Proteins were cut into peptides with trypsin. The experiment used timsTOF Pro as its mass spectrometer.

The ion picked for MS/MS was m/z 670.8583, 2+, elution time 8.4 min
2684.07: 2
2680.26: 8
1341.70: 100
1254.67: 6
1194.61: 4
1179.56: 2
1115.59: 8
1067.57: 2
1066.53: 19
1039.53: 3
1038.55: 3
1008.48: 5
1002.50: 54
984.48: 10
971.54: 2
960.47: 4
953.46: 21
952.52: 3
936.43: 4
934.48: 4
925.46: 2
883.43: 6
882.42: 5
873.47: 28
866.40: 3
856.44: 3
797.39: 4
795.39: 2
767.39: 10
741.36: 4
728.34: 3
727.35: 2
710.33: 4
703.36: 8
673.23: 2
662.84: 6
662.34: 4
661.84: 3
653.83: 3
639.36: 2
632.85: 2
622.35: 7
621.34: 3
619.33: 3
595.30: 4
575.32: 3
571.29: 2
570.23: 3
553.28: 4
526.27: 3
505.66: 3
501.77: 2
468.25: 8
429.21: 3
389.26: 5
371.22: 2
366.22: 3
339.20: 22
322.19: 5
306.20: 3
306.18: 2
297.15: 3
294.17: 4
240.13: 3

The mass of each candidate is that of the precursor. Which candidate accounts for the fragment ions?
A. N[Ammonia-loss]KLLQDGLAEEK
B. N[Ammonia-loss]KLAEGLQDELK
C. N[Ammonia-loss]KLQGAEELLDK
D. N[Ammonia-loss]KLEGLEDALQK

Option D, N[Ammonia-loss]KLEGLEDALQK.

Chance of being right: 90%
Assigned peaks: b3 339.20 | y3-NH3 371.22 | b4 468.25 | y9^2+ 501.77 | y11^2+ 622.35 | precursor-H2O^2+ 661.84 | precursor-NH3^2+ 662.34 | precursor-NH3^2+ iso1 662.84 | y6 703.36 | b7 767.39 | y8-NH3 856.44 | y8 873.47 | b8 882.42 | a9 925.46 | b9-NH3 936.43 | b9 953.46 | y9 1002.50 | b10 1066.53 | y10 1115.59 | b11 1194.61